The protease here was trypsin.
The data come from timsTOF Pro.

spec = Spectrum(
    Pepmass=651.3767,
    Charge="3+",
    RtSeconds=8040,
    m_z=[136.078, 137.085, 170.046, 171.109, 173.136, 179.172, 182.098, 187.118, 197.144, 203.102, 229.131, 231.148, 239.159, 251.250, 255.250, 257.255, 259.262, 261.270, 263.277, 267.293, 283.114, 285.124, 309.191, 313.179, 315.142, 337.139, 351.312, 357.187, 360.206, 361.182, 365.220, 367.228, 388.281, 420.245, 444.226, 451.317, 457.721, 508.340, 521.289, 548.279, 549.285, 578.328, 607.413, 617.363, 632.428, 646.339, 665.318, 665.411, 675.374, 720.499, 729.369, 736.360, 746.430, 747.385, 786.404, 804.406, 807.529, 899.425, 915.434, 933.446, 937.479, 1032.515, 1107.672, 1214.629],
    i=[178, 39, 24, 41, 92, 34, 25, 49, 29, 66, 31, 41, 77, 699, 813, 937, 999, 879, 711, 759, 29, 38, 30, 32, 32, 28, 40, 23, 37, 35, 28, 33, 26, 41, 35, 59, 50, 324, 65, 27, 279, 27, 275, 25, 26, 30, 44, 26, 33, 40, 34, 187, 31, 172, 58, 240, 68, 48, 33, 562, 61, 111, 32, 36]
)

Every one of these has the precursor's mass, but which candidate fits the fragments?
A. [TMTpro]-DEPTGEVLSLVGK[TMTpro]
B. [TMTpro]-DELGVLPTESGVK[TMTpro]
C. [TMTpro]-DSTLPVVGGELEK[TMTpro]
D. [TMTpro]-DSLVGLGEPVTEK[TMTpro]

Choice A, [TMTpro]-DEPTGEVLSLVGK[TMTpro].

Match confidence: 99%
Explained peaks: 420.245 is b1, 451.317 is y1, 508.340 is y2, 521.289 is a2, 549.285 is b2, 607.413 is y3, 646.339 is b3, 720.499 is y4, 729.369 is b4-H2O, 747.385 is b4, 786.404 is b5-H2O, 804.406 is b5, 807.529 is y5, 915.434 is b6-H2O, 933.446 is b6, 1032.515 is b7, 1214.629 is b9-H2O